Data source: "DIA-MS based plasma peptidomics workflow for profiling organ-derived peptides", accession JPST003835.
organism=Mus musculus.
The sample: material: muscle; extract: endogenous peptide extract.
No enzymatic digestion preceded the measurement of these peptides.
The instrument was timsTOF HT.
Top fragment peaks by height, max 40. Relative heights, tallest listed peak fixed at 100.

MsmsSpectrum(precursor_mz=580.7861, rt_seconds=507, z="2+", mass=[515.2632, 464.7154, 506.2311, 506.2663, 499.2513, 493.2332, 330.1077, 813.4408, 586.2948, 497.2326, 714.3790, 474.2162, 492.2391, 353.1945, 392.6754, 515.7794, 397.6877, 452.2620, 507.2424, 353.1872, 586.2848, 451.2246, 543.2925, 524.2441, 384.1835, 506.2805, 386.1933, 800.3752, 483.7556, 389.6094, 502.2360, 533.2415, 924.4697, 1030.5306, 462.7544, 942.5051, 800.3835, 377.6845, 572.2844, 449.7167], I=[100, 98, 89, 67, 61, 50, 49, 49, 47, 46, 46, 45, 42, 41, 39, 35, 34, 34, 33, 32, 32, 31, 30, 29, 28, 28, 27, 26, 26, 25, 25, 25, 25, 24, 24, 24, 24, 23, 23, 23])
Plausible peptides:
1. MSEVKSHETL (confidence 0.99)
Modified residues: none | Chemical formula: C48H81N13O18S | Monoisotopic mass: 1159.5543 Da | Precursor error: +2.9 ppm | Matched intensity: 46% | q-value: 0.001 | From protein: Titin (Ttn, A2ASS6) | Observed mass: 1159.558 Da
Annotation: 330.1077 is b3-H2O; 353.1945 is internal KSH; 452.2620 is internal VKSH; 464.7154 is b8^2+; 499.2513 is y4; 506.2311 is b9-H2O^2+; 506.2663 is y9-H2O^2+; 515.2632 is y9^2+; 586.2848 is y5; 714.3790 is y6; 813.4408 is y7; 924.4697 is y8-H2O; 942.5051 is y8